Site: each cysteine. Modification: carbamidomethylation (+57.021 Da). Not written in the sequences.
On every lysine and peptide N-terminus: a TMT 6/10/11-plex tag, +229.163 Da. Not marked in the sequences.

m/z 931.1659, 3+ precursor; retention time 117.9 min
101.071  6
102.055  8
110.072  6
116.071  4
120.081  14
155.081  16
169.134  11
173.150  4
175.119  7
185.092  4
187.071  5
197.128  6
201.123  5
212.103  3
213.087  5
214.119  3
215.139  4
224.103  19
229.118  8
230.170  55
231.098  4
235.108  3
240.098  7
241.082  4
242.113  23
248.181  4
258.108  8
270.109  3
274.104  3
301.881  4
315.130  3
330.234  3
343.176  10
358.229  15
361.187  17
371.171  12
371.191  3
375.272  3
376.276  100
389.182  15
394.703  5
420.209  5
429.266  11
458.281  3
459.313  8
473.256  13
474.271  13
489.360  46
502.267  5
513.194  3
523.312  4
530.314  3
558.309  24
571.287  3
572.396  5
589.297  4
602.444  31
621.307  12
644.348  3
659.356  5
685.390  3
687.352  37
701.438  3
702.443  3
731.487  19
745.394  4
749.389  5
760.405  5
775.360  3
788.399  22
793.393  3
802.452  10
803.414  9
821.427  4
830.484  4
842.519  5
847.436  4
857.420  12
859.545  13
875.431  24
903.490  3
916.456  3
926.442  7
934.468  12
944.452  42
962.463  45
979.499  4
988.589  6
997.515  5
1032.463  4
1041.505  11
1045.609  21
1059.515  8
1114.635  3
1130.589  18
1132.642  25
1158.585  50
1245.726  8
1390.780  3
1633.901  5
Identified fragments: 376.28 -> y1 | 489.36 -> y2 | 602.44 -> y3 | 731.49 -> y4 | 859.55 -> y5 | 988.59 -> y6 | 1045.61 -> y7 | 523.31 -> y7(2+) | 1132.64 -> y8 | 1245.73 -> y9 | 1633.90 -> y13 | 745.39 -> y19(3+) | 358.23 -> b1 | 429.27 -> b2 | 558.31 -> b3 | 687.35 -> b4 | 788.40 -> b5 | 875.43 -> b6 | 962.46 -> b7 | 1059.52 -> b8 | 1158.59 -> b9 | 842.52 -> y5-NH3 | 1114.64 -> y8-H2O | 857.42 -> b6-H2O | 944.45 -> b7-H2O | 1041.51 -> b8-H2O | 330.23 -> a1 | 530.31 -> a3 | 659.36 -> a4 | 760.41 -> a5 | 847.44 -> a6 | 934.47 -> a7 | 1130.59 -> a9 | 155.08 -> int PG | 169.13 -> int PV-CO | 185.09 -> int SP | 187.07 -> int GE | 197.13 -> int PV | 201.12 -> int LS | 213.09 -> int ET-H2O | 224.10 -> int PGS-H2O | 231.10 -> int ET | 235.11 -> int SF | 240.10 -> int EQ-H2O | 242.11 -> int PGS | 258.11 -> int EQ | 274.10 -> int SGE | 315.13 -> int GEQ | 371.19 -> int QEL | 389.18 -> int PGSF | 502.27 -> int PGSFL | 589.30 -> int PGSFLS | 101.07 -> immonium Q | 102.06 -> immonium E | 120.08 -> immonium F | 230.17 -> whole tag
First choice: QAEETSSPVPGSFLSGEQELIK
Posterior probability: 0.99
PTMs: only the fixed ones
Theoretical neutral mass: 2790.4693 Da
Mass error: +2.4 ppm
From protein: Cardiomyopathy-associated protein 5 (Cmya5, Q70KF4)
Position in protein: 1654-1675
Neutral mass: 2790.476 Da

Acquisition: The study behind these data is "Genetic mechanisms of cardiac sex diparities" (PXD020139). Origin (species): Mus musculus. Sample details: material: heart; mixed conditions: sexes and strains or genotypes in one TMT set; fraction: 3. Proteins were cut into peptides with trypsin. Instrument: Q Exactive HF (fragmentation by HCD).